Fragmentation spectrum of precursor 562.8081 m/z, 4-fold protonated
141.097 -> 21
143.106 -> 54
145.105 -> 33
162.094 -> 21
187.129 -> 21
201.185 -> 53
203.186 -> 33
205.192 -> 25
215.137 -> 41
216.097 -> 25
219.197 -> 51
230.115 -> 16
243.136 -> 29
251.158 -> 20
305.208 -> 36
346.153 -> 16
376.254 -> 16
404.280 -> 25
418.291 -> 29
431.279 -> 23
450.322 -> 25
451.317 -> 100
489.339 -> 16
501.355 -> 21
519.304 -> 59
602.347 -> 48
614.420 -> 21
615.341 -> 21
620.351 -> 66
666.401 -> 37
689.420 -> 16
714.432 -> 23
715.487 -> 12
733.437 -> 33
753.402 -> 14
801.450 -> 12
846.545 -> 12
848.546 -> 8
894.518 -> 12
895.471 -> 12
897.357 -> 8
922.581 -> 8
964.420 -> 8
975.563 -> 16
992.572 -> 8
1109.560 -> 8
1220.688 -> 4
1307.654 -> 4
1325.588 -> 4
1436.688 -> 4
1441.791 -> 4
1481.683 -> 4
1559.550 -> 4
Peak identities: b1 (404.28), y1 (451.32), b2 (519.30), b3-H2O (602.35), b3 (620.35), y3 (666.40), b4 (733.44), b6 (975.56), y7-NH3 (1109.56)
Ranked matches: {"[iTRAQ8plex]-VDTILEFSQNMNTK[iTRAQ8plex]": "very high, 99%"}
Modified residues: an iTRAQ 8-plex tag on the N-terminus and an iTRAQ 8-plex tag on K14
Formula: C84[13C]14H162N24[15N]2O31S
Calculated mass: 2247.2030 Da
Explained intensity: 32%
Bond coverage: 7 of 13
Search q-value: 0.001
From protein: Exportin-1 (XPO1, O14980)
Residues: 63-76
Species: Homo sapiens
Stretches of unproven order: L5-E6, F7-M11, N12-T13

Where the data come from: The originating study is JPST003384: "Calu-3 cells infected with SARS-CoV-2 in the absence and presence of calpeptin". This one is from Homo sapiens. Experimental condition: strain: Calu-3; material: cells. Digestion was done with trypsin. MS used: TripleTOF 5600.